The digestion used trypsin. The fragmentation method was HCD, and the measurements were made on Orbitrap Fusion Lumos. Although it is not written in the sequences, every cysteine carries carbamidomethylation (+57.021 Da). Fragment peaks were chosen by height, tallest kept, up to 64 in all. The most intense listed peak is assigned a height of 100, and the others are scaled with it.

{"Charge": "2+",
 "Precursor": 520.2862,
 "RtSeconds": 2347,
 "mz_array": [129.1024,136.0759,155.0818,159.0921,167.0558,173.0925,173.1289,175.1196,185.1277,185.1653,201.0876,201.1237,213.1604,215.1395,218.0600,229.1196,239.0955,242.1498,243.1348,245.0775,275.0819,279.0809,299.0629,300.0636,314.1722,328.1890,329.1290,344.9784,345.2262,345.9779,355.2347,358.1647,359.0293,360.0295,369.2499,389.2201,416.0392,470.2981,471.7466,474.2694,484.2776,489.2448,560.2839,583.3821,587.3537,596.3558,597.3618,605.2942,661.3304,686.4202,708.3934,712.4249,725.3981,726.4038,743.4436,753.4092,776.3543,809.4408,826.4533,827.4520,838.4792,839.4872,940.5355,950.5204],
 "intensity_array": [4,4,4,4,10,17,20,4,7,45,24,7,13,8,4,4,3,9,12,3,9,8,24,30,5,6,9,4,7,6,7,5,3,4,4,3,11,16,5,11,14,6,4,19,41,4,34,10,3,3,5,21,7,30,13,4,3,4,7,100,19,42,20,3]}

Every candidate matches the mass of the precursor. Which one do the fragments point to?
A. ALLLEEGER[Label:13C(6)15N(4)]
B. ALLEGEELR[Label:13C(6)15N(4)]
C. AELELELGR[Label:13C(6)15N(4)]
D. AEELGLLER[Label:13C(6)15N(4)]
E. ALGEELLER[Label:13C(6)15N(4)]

C
How many b and y ions match? 3 for A, 2 for B, 9 for C, 6 for D and 4 for E.

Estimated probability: 0.99
Labelled peaks: [(839.4872, "y7+"), (597.3618, "y5+"), (726.4038, "y6+"), (201.0876, "b2+"), (173.0925, "a2+"), (484.2776, "y4+"), (242.1498, "y2+"), (355.2347, "y3+"), (185.1277, "y1+"), (314.1722, "b3+"), (708.3934, "y6-H2O+"), (950.5204, "y8-H2O+")]